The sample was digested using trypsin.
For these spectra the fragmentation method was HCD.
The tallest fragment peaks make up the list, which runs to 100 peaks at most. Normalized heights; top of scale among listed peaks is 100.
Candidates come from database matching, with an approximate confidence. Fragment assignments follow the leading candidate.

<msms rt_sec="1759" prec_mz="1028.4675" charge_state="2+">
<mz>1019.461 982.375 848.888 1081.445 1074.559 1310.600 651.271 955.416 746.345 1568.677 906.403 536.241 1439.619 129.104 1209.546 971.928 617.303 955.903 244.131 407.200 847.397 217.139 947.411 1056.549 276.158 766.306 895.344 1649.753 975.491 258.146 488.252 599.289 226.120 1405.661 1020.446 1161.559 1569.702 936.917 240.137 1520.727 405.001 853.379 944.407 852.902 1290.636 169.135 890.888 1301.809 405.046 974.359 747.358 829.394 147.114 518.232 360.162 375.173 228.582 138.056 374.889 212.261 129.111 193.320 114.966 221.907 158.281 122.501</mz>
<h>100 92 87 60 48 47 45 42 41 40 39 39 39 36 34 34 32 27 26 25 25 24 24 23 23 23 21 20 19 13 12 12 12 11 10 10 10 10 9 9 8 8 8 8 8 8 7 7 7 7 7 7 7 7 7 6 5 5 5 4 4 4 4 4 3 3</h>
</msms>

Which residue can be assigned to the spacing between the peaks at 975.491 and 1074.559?
The gap amounts to 99.068; the matching residue is valine (V) at residue mass 99.068.

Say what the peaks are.
1019.461 [prec-H2O^2], 982.375 [y8], 848.888 [y14^2], 1081.445 [y9], 1074.559 [b9], 1310.600 [y11], 651.271 [y5], 955.416 [b16^2], 746.345 [b6], 1568.677 [y13], 906.403 [y15^2], 536.241 [y4], 1439.619 [y12], 129.104 [y1-H2O], 1209.546 [y10], 971.928 [y16^2], 617.303 [b5], 244.131 [DK internal], 407.200 [y3], 847.397 [b7], 217.139 [a2], 1056.549 [b9-H2O], 276.158 [y2], 766.306 [y6], 895.344 [y7], 1649.753 [b14], 975.491 [b8], 258.146 [y2-H2O], 488.252 [b4], 599.289 [b5-H2O], 1405.661 [b12], 1290.636 [b11], 890.888 [b15^2], 147.114 [y1], 518.232 [y4-H2O], 360.162 [b3], 375.173 [MDK internal]

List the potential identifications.
IMDKEETKVSEDDEMEK (0.99)

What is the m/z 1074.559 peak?
mz=1074.559; ion=b9; description=the first 9 residues (IMDKEETKV), charge 1+